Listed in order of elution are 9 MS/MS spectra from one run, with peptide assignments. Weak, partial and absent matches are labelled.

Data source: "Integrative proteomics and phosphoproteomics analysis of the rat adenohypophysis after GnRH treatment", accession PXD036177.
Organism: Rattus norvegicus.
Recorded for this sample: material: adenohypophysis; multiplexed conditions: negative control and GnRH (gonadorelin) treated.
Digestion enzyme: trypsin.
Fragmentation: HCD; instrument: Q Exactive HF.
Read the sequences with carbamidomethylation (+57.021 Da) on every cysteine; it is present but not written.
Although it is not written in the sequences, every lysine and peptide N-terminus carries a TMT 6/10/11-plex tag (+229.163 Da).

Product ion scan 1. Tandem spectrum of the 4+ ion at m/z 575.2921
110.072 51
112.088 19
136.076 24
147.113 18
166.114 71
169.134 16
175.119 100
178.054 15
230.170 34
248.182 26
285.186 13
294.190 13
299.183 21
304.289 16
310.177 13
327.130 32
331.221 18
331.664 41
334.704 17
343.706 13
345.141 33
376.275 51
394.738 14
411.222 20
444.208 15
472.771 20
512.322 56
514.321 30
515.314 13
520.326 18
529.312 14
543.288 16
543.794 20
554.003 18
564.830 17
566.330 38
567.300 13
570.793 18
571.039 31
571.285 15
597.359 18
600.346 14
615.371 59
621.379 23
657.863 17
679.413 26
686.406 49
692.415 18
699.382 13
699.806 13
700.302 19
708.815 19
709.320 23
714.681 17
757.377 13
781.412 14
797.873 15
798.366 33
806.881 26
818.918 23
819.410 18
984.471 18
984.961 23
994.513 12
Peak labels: [(110.07, "imm. H"), (112.09, "imm. R-NH3"), (166.11, "y2++"), (175.12, "y1+"), (230.17, "cleaved tag"), (331.22, "y2+"), (331.66, "y5++"), (514.32, "b3+"), (570.79, "precursor-H2O++++"), (571.04, "precursor-NH3++++"), (571.29, "precursor-NH3++++ 13C"), (597.36, "b4-H2O+"), (615.37, "b4+"), (686.41, "b5+"), (699.81, "y12-H2O++"), (700.30, "y12-NH3++"), (708.82, "y12++"), (709.32, "y12++ 13C"), (797.87, "y14-H2O++"), (798.37, "y14-NH3++"), (806.88, "y14++"), (818.92, "b14++"), (984.47, "b17++")]
Likeliest peptide: AVNTAPVPGQTPHDESDRR, carrying a sodium ion in place of a proton (+21.982 Da) at an undetermined site
Est. probability: 40%
Next best: nothing close

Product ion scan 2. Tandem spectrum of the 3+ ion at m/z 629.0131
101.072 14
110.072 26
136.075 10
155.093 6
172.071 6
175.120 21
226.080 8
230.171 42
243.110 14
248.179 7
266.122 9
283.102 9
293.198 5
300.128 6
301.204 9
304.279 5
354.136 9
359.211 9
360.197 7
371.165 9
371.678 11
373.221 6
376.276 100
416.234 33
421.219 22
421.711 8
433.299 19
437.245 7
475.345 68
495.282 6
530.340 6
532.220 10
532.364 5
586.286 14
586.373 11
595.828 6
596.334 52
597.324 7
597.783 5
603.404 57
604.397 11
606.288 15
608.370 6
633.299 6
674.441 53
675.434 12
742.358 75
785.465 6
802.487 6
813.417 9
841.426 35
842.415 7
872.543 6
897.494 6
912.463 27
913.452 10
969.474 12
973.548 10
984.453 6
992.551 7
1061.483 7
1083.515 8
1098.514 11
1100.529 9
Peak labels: [(101.07, "imm. Q"), (172.07, "int GN"), (230.17, "cleaved tag"), (243.11, "int NQ"), (300.13, "int GNQ"), (371.17, "int AGNQ"), (376.28, "y1+"), (416.23, "b2+"), (475.35, "y2+"), (495.28, "b3-H2O+"), (586.37, "y3-NH3+"), (603.40, "y3+"), (674.44, "y4+"), (742.36, "b5+"), (785.47, "y5-NH3+"), (841.43, "b6+"), (912.46, "b7+"), (969.47, "b8+")]
Likeliest peptide: GEPNN(deam)VAGNQAQVK
Est. probability: 60%
Next best: GEPN(deam)NVAGNQAQVK, probability 35%
The peaks do not settle the modification site.

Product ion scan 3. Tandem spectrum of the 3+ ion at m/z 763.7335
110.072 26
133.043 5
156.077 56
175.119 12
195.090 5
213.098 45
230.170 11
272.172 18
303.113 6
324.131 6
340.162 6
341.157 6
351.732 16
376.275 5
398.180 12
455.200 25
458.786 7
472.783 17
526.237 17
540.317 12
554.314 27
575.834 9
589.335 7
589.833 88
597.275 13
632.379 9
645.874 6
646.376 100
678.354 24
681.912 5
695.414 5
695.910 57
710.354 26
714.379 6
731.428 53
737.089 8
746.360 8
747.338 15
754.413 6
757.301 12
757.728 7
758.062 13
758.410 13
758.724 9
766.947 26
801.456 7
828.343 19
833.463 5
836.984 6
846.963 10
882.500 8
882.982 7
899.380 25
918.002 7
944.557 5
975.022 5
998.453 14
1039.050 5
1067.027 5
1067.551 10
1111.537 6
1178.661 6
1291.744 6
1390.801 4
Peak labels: [(110.07, "imm. H"), (133.04, "imm. C(cam)"), (156.08, "y1+"), (195.09, "y2-H2O+"), (213.10, "y2+"), (230.17, "cleaved tag"), (303.11, "int AAC"), (324.13, "y3-NH3+"), (341.16, "y3+"), (351.73, "b2++"), (398.18, "y4+"), (455.20, "y5+"), (472.78, "b5++"), (526.24, "y6+"), (554.31, "b6++"), (589.83, "b7++"), (597.28, "y7+"), (646.38, "b8++"), (695.91, "b9++"), (731.43, "b10++"), (757.30, "y8+"), (757.73, "precursor-H2O+++"), (758.06, "precursor-NH3+++"), (766.95, "b11++"), (828.34, "y9+"), (846.96, "b12++"), (899.38, "y10+"), (918.00, "b14++"), (944.56, "b5+"), (975.02, "b16++"), (998.45, "y11+"), (1039.05, "b17++"), (1067.55, "b18++"), (1111.54, "y12+"), (1178.66, "b7+"), (1291.74, "b8+"), (1390.80, "b9+")]
Likeliest peptide: KDGGQYALVAACAAGGQGH
Est. probability: 99%
Next best: nothing close
Modified residues: only the fixed ones; Formula: C92[13C]8H159N27[15N]2O30S; Monoisotopic mass: 2288.1737 Da; Explained intensity: 75%; Order taken from the database: K1-D2, G3-Q5

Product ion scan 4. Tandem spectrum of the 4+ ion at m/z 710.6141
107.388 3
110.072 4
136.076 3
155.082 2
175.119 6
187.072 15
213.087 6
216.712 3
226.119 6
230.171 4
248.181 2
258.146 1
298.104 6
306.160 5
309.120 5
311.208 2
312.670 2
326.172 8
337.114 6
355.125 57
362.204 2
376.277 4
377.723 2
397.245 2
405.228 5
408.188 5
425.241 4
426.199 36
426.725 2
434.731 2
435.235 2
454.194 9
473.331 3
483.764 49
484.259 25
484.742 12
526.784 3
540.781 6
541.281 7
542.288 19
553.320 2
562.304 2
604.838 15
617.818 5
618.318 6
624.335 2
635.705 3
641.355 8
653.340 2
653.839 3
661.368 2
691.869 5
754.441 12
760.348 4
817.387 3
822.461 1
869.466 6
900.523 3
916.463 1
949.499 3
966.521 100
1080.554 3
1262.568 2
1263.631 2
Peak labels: [(110.07, "imm. H"), (136.08, "imm. Y"), (175.12, "y1+"), (230.17, "cleaved tag"), (553.32, "b9++"), (691.87, "b11++"), (760.35, "y6+")]
Likeliest peptide: LALPGHAESYNPPPEYLPTEEER picked at isotope +1
Est. probability: 35%
Next best: nothing close

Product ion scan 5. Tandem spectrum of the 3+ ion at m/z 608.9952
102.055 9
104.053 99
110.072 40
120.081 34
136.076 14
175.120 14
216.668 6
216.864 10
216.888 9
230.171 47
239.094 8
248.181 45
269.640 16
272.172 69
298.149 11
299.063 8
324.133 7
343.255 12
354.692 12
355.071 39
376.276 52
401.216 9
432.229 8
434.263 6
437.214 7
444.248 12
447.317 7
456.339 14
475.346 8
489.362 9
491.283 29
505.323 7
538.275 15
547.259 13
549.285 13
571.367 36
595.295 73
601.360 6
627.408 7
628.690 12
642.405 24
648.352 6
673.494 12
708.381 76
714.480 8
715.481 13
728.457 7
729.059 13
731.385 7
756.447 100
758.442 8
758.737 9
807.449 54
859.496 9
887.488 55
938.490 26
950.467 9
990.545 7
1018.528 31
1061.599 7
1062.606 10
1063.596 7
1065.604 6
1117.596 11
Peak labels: [(102.06, "imm. E"), (104.05, "imm. M"), (110.07, "imm. H"), (175.12, "y1+"), (230.17, "cleaved tag"), (269.64, "y4++"), (272.17, "y2+"), (298.15, "y5++"), (324.13, "int GHE"), (343.26, "b1+"), (354.69, "y6++"), (401.22, "y3+"), (437.21, "int LGHE"), (456.34, "b2+"), (538.28, "y4+"), (571.37, "b3+"), (595.30, "y5+"), (642.41, "b4+"), (708.38, "y6+"), (756.45, "b5+"), (807.45, "y7+"), (859.50, "a6+"), (887.49, "b6+"), (938.49, "y8+"), (1018.53, "b7+"), (1117.60, "b8+")]
Likeliest peptide: LIN(deam)ANMMVLGHEPR
Est. probability: 99%
Next best: nothing close
Modified residues: deamidation on N3; Formula: C76[13C]4H134N21[15N]O22S2; Monoisotopic mass: 1823.9589 Da; Explained intensity: 64%; Order taken from the database: none

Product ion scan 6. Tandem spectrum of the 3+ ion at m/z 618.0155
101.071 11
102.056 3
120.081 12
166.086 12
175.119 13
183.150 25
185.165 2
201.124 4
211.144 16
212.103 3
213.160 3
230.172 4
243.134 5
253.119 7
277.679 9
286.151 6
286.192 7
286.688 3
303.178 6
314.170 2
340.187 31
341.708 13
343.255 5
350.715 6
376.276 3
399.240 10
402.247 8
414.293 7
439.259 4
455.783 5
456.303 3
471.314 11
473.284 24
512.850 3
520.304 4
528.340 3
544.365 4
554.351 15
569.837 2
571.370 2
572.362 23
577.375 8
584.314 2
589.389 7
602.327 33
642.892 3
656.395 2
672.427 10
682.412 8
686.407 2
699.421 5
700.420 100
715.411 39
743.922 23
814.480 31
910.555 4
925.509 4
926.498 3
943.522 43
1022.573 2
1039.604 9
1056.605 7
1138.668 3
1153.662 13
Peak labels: [(102.06, "imm. E"), (120.08, "imm. F"), (166.09, "y1+"), (230.17, "cleaved tag"), (253.12, "y2+"), (512.85, "b5++"), (577.38, "b6++"), (642.89, "b7++"), (686.41, "b8++"), (743.92, "b9++")]
Likeliest peptide: KIPNIEMSDLSF
Est. probability: 90%
Next best: nothing close
Modified residues: only the fixed ones; Formula: C78[13C]8H140N16[15N]2O24S; Monoisotopic mass: 1851.0218 Da; Explained intensity: 11%; Order taken from the database: K1-I5

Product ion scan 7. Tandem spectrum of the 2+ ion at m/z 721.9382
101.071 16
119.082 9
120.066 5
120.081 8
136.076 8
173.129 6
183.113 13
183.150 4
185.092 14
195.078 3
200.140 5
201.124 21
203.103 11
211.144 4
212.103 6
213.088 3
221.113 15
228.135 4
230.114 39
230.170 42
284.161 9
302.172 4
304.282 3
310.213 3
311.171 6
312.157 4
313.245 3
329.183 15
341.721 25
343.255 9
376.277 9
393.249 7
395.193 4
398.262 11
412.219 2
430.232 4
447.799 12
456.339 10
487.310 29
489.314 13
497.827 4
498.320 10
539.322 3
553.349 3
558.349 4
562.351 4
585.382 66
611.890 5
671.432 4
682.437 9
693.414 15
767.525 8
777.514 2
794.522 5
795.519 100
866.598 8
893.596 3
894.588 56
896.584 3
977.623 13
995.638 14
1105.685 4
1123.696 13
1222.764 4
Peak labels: [(101.07, "imm. Q"), (120.07, "y1+"), (173.13, "int VT-CO"), (183.11, "int VT-H2O"), (183.15, "int PL-CO"), (200.14, "int QV-CO"), (201.12, "int VT"), (203.10, "y2-H2O+"), (211.14, "int PL"), (212.10, "int TQ-H2O"), (221.11, "y2+"), (228.14, "int QV"), (230.11, "int TQ"), (230.17, "cleaved tag"), (302.17, "y3-H2O+"), (310.21, "int PLV"), (311.17, "int VTQ-H2O"), (329.18, "int VTQ"), (343.26, "b1+"), (430.23, "y4-H2O+"), (456.34, "b2+"), (539.32, "int PLVTQ"), (585.38, "b3+"), (682.44, "b4+"), (767.53, "a5+"), (777.51, "b5-H2O+"), (795.52, "b5+"), (866.60, "a6+"), (894.59, "b6+"), (977.62, "b7-H2O+"), (995.64, "b7+"), (1105.69, "b8-H2O+"), (1123.70, "b8+"), (1222.76, "b9+")]
Likeliest peptide: LLEPLVTQVTT
Est. probability: 99%
Next best: nothing close
Modified residues: only the fixed ones; Formula: C63[13C]4H116N13[15N]O20; Monoisotopic mass: 1441.8595 Da; Explained intensity: 70%; Order taken from the database: none

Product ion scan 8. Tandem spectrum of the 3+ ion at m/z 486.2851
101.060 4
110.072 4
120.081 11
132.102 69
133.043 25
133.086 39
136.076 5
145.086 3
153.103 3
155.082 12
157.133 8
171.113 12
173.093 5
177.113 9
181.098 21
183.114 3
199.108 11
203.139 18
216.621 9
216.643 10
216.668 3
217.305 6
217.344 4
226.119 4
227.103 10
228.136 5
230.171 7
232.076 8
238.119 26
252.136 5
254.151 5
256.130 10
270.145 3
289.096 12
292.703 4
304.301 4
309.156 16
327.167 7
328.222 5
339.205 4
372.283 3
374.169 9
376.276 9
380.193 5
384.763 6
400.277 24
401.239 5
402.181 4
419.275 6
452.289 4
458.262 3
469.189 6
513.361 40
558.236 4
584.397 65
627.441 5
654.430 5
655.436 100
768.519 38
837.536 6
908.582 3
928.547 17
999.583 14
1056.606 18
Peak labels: [(132.10, "y1+"), (133.04, "imm. C(cam)"), (155.08, "int GP"), (171.11, "int PT-CO"), (173.09, "int TA"), (181.10, "int PT-H2O"), (199.11, "int PT"), (203.14, "y2+"), (226.12, "int AGP"), (230.17, "cleaved tag"), (232.08, "int CA"), (238.12, "int GPT-H2O"), (252.14, "int PTA-H2O"), (256.13, "int GPT"), (270.15, "int PTA"), (289.10, "int CAG"), (327.17, "int AGPT"), (372.28, "a2+"), (400.28, "b2+"), (401.24, "y4+"), (402.18, "int ICAG"), (458.26, "y5+"), (513.36, "b3+"), (584.40, "b4+"), (627.44, "a5+"), (655.44, "b5+"), (768.52, "b6+"), (928.55, "b7+"), (999.58, "b8+"), (1056.61, "b9+")]
Likeliest peptide: GLIAAICAGPTAL
Est. probability: 99%
Next best: nothing close
Modified residues: only the fixed ones; Formula: C62[13C]4H114N15[15N]O18S; Monoisotopic mass: 1455.8322 Da; Explained intensity: 71%; Order taken from the database: G1-L2, P10-T11

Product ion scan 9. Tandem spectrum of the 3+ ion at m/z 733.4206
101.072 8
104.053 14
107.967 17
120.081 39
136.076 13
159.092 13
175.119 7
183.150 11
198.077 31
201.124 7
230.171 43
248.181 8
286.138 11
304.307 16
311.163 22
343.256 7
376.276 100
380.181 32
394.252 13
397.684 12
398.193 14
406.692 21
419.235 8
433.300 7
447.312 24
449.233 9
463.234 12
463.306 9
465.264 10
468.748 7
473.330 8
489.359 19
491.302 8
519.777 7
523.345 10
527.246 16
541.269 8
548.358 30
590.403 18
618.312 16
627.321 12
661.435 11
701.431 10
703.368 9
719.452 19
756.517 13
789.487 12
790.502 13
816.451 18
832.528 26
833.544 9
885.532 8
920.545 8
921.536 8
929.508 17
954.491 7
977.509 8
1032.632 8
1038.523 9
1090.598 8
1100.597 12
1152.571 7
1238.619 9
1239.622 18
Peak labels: [(101.07, "imm. Q"), (230.17, "cleaved tag"), (376.28, "y1+"), (397.68, "b5-H2O++"), (406.69, "b5++"), (463.23, "b6++"), (489.36, "y2+"), (519.78, "b7++"), (590.40, "y3+"), (618.31, "b9-H2O++"), (627.32, "b9++"), (701.43, "y4-H2O+"), (719.45, "y4+"), (832.53, "y5+"), (1032.63, "y7+"), (1038.52, "b7+")]
Likeliest peptide: N(deam)EHNSILQSLLETLK
Est. probability: 55%
Next best: NEHN(deam)SILQSLLETLK, probability 40%
The peaks do not settle the modification site.